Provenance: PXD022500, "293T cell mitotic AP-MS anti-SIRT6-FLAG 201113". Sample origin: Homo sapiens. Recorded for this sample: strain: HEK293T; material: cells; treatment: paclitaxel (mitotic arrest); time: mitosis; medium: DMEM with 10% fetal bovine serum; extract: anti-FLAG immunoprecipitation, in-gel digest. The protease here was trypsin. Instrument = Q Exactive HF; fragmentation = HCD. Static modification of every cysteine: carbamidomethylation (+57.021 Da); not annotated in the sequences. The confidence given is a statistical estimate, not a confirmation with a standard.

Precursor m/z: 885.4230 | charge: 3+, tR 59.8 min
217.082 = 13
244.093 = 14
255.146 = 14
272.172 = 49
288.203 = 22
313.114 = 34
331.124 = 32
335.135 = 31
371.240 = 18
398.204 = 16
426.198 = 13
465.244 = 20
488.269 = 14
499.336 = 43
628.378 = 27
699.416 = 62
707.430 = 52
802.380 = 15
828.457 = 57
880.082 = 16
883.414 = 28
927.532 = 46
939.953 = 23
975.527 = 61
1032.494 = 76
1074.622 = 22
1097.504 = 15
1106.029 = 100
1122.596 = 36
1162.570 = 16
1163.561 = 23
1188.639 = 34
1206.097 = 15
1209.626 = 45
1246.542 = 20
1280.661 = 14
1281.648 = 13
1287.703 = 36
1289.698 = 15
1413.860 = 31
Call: GGESIFGQLYGDQASFFEAEKVPR with a sodium ion in place of a proton (+21.982 Da) (unlocalised)
Confidence: probable
Matched peaks:
| m/z | ion |
|---|---|
| 272.172 | y2 |
| 371.240 | y3 |
| 499.336 | y4 |
| 628.378 | y5 |
| 699.416 | y6 |
| 828.457 | y7 |
| 975.527 | y8 |
| 488.269 | y8++ |
| 1122.596 | y9 |
| 1209.626 | y10 |
| 1280.661 | y11 |
| 883.414 | y15++ |
| 939.953 | y16++ |
| 1032.494 | y18++ |
| 1106.029 | y19++ |
| 1162.570 | y20++ |
| 1206.097 | y21++ |
| 244.093 | b3 |
| 331.124 | b4 |
| 1246.542 | b12 |
| 255.146 | y2-NH3 |
| 313.114 | b4-H2O |
| 426.198 | b5-H2O |
| 217.082 | internal ES |